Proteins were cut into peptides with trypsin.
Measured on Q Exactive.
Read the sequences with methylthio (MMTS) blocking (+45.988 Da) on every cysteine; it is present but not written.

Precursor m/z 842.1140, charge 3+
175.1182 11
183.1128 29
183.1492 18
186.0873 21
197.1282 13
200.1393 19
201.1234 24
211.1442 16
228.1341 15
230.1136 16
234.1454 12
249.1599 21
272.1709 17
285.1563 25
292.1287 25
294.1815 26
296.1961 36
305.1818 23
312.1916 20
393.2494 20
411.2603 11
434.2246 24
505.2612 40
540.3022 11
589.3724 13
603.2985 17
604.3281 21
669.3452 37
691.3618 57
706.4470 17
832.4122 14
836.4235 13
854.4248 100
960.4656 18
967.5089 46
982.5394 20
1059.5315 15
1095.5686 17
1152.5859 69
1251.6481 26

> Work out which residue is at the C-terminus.
Residue: lysine (K).

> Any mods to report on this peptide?
None.

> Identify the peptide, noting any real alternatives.
VTLPLTVEEYQVGQLYSVAEASK
Confidence: 0.99

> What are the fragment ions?
183.1128: b(2)-H2O
183.1492: internal-LP-CO
186.0873: internal-GQ
200.1393: internal-QV-CO
201.1234: b(2)
211.1442: internal-LP
228.1341: internal-QV
234.1454: y(2)
285.1563: internal-QVG
292.1287: internal-YQ
294.1815: internal-TLP-H2O
296.1961: b(3)-H2O
305.1818: y(3)
312.1916: internal-TLP
393.2494: b(4)-H2O
411.2603: b(4)
434.2246: y(4)
505.2612: y(5)
540.3022: internal-PLTVE
604.3281: y(6)
669.3452: internal-PLTVEE
691.3618: y(7)
706.4470: b(7)-H2O
854.4248: y(8)
967.5089: y(9)
982.5394: b(9)
1095.5686: y(10)
1152.5859: y(11)
1251.6481: y(12)

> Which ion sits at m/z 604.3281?
Identity of m/z 604.3281: y(6) - the last 6 residues (VAEASK), charge 1+.

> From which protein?
Phosphatidylinositol transfer protein alpha isoform (LOC103512748, A0A1S4EFK9), residues 8 to 30.

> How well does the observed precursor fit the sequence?
The error is +3.7 ppm, given a calculated m/z of 842.1109.